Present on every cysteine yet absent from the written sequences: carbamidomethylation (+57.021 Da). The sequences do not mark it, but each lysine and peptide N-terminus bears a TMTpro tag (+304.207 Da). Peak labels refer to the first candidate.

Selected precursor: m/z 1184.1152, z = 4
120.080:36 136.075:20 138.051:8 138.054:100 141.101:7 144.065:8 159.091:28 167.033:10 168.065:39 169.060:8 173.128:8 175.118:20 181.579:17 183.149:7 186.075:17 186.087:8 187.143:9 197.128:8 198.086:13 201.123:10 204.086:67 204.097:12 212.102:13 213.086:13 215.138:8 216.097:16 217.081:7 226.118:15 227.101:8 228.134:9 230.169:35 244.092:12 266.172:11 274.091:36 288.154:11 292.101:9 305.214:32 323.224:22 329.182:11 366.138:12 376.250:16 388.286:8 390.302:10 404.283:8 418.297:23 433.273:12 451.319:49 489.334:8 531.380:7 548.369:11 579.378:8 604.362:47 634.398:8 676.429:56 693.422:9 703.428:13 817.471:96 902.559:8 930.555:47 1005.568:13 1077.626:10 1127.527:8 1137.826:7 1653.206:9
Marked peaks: y1 +K (451.32) | y3 +GA (579.38) | y4 +P (676.43) | y7 +PMT (1005.57) | b1 +A (376.25) | b2 +L (489.33) | b3 +D (604.36) | b4 +V (703.43) | b5 +N (817.47) | b6 +I (930.56) | b7 +F (1077.63) | a6 (902.56) | internal ASG-H2O (198.09) | internal ASG (216.10) | internal PGA (226.12) | internal TNL (329.18) | F immonium (120.08) | Y immonium (136.08) | W immonium (159.09) | tag ion (305.21)
Rank 1: ALDVNIFQTNLVASGANESEIYIWDLNNFATPMTPGAK, 90%
Modifications: only the fixed ones | Formula: C201[13C]14H332N48[15N]4O65S | Mass error: -0.6 ppm | Explained intensity: 44% | Bonds covered: 11 of 37 | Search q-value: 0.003 | From protein: Protein transport protein Sec31A (Sec31a, Q3UPL0) | Protein's organism: Mus musculus | Neutral mass: 4732.432 Da | Residues whose order the peaks leave open: Q8-T31, P32-T34, G36-A37

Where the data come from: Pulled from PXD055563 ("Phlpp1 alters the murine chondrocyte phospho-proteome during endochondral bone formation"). The sample is from Mus musculus. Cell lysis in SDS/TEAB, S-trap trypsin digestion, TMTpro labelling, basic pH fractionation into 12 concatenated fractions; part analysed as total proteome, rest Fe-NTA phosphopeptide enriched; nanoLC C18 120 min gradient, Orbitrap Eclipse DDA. Experimental condition: material: chondrocytes; extract: total protein (unenriched); fraction: 11. Protease used: trypsin.